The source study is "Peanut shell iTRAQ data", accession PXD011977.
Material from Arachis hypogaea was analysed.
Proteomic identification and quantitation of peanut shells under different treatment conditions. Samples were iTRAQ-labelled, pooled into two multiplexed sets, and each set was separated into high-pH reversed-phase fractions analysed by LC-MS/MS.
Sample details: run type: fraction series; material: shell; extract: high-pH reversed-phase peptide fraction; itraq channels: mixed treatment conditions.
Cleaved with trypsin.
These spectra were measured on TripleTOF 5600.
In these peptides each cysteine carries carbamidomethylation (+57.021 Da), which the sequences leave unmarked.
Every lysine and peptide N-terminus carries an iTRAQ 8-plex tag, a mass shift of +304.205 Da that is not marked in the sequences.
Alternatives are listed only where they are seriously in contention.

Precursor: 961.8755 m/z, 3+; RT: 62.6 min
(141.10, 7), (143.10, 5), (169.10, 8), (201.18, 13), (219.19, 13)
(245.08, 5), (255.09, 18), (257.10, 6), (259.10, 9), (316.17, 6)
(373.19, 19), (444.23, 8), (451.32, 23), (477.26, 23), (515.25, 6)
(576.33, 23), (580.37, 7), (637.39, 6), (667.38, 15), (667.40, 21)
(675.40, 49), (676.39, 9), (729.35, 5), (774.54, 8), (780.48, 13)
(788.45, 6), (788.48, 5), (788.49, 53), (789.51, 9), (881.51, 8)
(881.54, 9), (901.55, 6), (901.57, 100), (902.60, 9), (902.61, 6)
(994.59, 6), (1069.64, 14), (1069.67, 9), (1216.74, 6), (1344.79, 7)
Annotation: 451.32 is y1 +K, 580.37 is y2 +E, 667.40 is y3 +S, 780.48 is y4 +L, 881.51 is y5 +T, 994.59 is y6 +L, 477.26 is b2 +GD, 576.33 is b3 +V, 675.40 is b4 +V, 788.48 is b5 +I, 901.57 is b6 +L, 1069.67 is b8 +PA, 1216.74 is b9 +F, 1344.79 is b11 +GA, 169.10 is internal-PA, 245.08 is internal-DE, 316.17 is internal-PAF, 373.19 is internal-PAFG, 444.23 is internal-PAFGA
Proposed sequence: GDVVILPAFGAAVDEMLTLSEK (99%)
PTMs: only the fixed ones | Formula: C116[13C]14H215N29[15N]2O39S | Mass error: +4.2 ppm | Intensity explained: 60% | Bond coverage: 14 of 21 | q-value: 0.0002 | Protein: 4-hydroxy-3-methylbut-2-enyl diphosphate reductase (Ahy_B03g068148, A0A445A8U5) | Species: Arachis hypogaea